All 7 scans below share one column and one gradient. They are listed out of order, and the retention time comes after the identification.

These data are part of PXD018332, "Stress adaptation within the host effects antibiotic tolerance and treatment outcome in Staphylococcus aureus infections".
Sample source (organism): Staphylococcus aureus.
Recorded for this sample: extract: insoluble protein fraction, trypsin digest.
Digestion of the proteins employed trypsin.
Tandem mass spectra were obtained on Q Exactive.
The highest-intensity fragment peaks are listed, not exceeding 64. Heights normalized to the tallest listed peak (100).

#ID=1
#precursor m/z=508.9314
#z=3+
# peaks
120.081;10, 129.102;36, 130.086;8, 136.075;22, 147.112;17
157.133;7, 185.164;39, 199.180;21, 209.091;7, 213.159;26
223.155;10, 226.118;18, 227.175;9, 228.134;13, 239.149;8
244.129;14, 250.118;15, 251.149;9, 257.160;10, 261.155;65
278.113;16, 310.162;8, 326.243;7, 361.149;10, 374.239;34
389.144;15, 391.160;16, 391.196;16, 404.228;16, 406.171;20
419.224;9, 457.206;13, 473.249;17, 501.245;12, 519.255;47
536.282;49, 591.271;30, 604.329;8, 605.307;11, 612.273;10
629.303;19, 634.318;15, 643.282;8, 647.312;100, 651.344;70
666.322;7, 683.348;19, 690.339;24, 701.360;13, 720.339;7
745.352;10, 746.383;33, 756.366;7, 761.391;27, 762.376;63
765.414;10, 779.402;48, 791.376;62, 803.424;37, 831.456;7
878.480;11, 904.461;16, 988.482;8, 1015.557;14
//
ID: KQFDQVQNYINK
Assignment confidence: firm
Annotation:
b2-H2O++ 120.081
y1-H2O 129.102
y1-NH3 130.086
imm Y 136.075
y1 147.112
QV internal 228.134
b2-H2O 239.149
y2-NH3 244.129
NY-CO internal 250.118
b2 257.160
y2 261.155
NY internal 278.113
y3 374.239
QFD internal 391.160
NYI internal 391.196
b3 404.228
QNY internal 406.171
b4-H2O 501.245
b4 519.255
b5-H2O 629.303
y5-NH3 634.318
b5 647.312
y5 651.344
b6 746.383
y6-NH3 762.376
y6 779.402
b8 988.482
Retention time: 34.7 min

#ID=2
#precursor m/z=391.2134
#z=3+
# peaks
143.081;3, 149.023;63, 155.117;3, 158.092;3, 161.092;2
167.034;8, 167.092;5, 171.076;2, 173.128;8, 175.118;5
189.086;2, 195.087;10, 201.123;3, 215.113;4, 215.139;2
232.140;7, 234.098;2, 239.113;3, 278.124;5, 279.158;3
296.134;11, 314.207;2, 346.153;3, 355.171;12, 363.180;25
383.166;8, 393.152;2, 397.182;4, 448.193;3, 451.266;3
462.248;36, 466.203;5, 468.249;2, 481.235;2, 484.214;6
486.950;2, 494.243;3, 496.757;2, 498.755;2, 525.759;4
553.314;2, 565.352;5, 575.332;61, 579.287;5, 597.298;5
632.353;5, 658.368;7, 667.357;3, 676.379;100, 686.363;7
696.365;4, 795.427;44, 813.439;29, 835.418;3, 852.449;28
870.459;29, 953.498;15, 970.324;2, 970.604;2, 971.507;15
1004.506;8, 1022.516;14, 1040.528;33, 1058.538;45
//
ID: LSTGHTLVMGR
Assignment confidence: firm
Annotation:
y1-NH3 158.092
ST-CO internal 161.092
GH-CO internal 167.092
ST-H2O internal 171.076
a2 173.128
y1 175.118
ST internal 189.086
GH internal 195.087
b2 201.123
y2-NH3 215.113
TL internal 215.139
y2 232.140
HT internal 239.113
TGH-H2O internal 278.124
TGH internal 296.134
TLV internal 314.207
y3-NH3 346.153
y3 363.180
STGH internal 383.166
TGHT internal 397.182
HTLV internal 451.266
y4 462.248
y5 575.332
b6-H2O 579.287
b6 597.298
y6-H2O 658.368
y6 676.379
y7-H2O 795.427
y7 813.439
y8-H2O 852.449
y8 870.459
y9-H2O 953.498
y9 971.507
y10-H2O 1040.528
y10 1058.538
Retention time: 28.8 min

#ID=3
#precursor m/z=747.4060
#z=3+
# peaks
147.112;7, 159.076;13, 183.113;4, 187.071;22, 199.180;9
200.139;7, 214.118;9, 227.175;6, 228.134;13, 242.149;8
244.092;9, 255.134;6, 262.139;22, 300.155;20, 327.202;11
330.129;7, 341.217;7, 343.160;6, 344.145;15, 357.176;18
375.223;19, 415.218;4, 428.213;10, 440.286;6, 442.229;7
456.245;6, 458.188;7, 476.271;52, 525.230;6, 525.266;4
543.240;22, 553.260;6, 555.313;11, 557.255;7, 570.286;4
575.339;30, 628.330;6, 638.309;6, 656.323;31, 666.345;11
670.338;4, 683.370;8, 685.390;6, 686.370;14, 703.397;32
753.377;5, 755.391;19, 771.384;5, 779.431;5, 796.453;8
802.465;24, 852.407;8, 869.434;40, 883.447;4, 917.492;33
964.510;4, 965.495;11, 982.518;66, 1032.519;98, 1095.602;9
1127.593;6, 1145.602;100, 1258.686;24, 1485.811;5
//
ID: DALQDIVNLLLDDVQVTLDK
Assignment confidence: firm
Annotation:
y1 147.112
a2 159.076
b2 187.071
LL-CO internal 199.180
NL-CO internal 200.139
VN internal 214.118
LL internal 227.175
NL internal 228.134
LQ internal 242.149
QD internal 244.092
y2 262.139
b3 300.155
IVN internal 327.202
DDV internal 330.129
NLL internal 341.217
DVQ internal 343.160
LDD internal 344.145
LQD internal 357.176
y3 375.223
b4 428.213
IVNL internal 440.286
DIVN internal 442.229
QDIV internal 456.245
DDVQ internal 458.188
y4 476.271
b5-H2O 525.230
b5 543.240
y5 575.339
a6 628.330
b6-H2O 638.309
b6 656.323
y6-H2O 685.390
y6-NH3 686.370
y6 703.397
b7 755.391
y7 802.465
b8-NH3 852.407
b8 869.434
y8 917.492
b9-H2O 964.510
b9-NH3 965.495
b9 982.518
y9 1032.519
b10 1095.602
y10-H2O 1127.593
y10 1145.602
y11 1258.686
y13 1485.811
Retention time: 103.4 min

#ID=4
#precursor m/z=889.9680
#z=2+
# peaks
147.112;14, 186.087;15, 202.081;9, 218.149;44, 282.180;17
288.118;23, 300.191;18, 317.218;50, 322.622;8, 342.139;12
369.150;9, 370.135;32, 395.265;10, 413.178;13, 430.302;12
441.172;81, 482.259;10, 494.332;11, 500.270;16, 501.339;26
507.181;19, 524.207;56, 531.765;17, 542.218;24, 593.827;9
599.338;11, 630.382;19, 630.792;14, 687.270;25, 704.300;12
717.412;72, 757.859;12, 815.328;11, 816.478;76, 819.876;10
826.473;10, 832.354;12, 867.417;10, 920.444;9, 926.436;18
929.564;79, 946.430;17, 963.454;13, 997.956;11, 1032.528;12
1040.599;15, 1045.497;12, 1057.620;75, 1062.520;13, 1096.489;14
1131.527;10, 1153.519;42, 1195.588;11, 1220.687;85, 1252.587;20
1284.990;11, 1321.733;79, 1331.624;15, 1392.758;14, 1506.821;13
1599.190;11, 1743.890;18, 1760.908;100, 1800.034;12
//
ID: QGSNATYQLVSEAIVAK
Assignment confidence: firm
Annotation:
y1 147.112
b2 186.087
SN internal 202.081
y2 218.149
SEA internal 288.118
y3-NH3 300.191
y3 317.218
b4-H2O 369.150
b4-NH3 370.135
y4 430.302
b5-NH3 441.172
y5 501.339
b6-NH3 542.218
y6 630.382
b7-H2O 704.300
y7 717.412
y8 816.478
b8-H2O 832.354
y9 929.564
b9-NH3 946.430
b9 963.454
y10-NH3 1040.599
b10-NH3 1045.497
y10 1057.620
b10 1062.520
y11 1220.687
y12 1321.733
b13-H2O 1331.624
y14 1506.821
Retention time: 58.0 min

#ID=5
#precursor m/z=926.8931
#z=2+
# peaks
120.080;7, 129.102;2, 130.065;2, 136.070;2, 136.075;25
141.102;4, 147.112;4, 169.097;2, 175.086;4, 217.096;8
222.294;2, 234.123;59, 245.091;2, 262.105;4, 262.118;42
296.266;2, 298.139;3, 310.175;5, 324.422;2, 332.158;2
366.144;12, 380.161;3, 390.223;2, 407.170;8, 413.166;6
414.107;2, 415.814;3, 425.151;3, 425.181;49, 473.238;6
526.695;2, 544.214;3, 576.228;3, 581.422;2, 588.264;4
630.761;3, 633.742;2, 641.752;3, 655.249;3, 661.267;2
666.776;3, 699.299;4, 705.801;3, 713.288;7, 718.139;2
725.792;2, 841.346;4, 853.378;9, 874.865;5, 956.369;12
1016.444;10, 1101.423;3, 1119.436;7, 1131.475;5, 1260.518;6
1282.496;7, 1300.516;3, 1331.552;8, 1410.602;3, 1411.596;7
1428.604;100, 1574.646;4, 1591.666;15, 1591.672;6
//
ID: NFYPAEDYHQDYYK
Assignment confidence: firm
Annotation:
imm F 120.080
y1-H2O 129.102
imm Y 136.075
PA-CO internal 141.102
y1 147.112
PA internal 169.097
a2 234.123
b2-NH3 245.091
b2 262.118
PAE internal 298.139
y2 310.175
YPA internal 332.158
b3-H2O 407.170
PAED internal 413.166
b3 425.181
y3 473.238
DYHQ internal 544.214
PAEDY internal 576.228
y4 588.264
y9++ 630.761
y5-NH3 699.299
y11-H2O++ 705.801
PAEDYH internal 713.288
y6 853.378
y7 1016.444
y8 1131.475
y9 1260.518
y10 1331.552
y11-H2O 1410.602
y11 1428.604
y12-NH3 1574.646
y12 1591.672
Retention time: 39.1 min

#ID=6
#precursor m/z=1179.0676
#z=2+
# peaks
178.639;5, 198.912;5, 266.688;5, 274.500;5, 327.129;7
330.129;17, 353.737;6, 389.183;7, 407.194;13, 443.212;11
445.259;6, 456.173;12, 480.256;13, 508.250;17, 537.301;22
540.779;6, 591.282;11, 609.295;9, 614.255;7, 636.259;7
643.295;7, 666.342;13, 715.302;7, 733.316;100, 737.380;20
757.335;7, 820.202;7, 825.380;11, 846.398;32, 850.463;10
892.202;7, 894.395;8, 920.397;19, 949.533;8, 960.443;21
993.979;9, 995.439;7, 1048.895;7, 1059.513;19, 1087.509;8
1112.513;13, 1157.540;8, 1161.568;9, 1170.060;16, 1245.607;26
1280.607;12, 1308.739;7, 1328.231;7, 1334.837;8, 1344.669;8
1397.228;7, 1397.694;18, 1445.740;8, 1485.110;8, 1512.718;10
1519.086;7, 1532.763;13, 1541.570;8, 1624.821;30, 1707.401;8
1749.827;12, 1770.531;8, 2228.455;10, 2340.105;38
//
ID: LAADHTSESTVSVVNLPNDEMK
Assignment confidence: firm
Annotation:
PND internal 327.129
y3-H2O 389.183
y3 407.194
PNDE internal 456.173
a5 480.256
b5 508.250
b6-H2O 591.282
b6 609.295
y5 636.259
y6-H2O 715.302
y6 733.316
b8 825.380
y7 846.398
b9-H2O 894.395
y8 960.443
y18++ 993.979
b10-H2O 995.439
y9 1059.513
b11 1112.513
p-H2O++ 1170.060
y11 1245.607
b13-H2O 1280.607
y12 1344.669
b14 1397.694
y13 1445.740
y14 1532.763
b16 1624.821
Retention time: 46.1 min

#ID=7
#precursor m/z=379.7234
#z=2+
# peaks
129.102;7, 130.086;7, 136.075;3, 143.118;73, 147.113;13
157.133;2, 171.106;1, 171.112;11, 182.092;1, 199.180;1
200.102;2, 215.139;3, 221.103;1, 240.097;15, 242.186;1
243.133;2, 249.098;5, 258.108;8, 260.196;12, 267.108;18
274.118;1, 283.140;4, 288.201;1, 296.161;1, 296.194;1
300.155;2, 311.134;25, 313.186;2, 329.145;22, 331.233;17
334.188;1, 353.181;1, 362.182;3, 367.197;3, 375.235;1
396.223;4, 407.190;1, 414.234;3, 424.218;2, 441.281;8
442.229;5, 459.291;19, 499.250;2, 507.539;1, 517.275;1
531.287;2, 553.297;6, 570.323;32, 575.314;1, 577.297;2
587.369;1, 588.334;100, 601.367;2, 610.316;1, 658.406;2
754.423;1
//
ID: GLEQAIK
Assignment confidence: firm
Annotation:
y1-H2O 129.102
y1-NH3 130.086
a2 143.118
y1 147.113
b2 171.112
QA internal 200.102
LE-CO internal 215.139
EQ-H2O internal 240.097
y2-H2O 242.186
LE internal 243.133
EQ internal 258.108
y2 260.196
b3 300.155
EQA-H2O internal 311.134
QAI internal 313.186
EQA internal 329.145
y3 331.233
y4-H2O 441.281
LEQA internal 442.229
y4 459.291
b5 499.250
y5-H2O 570.323
y5 588.334
Retention time: 25.6 min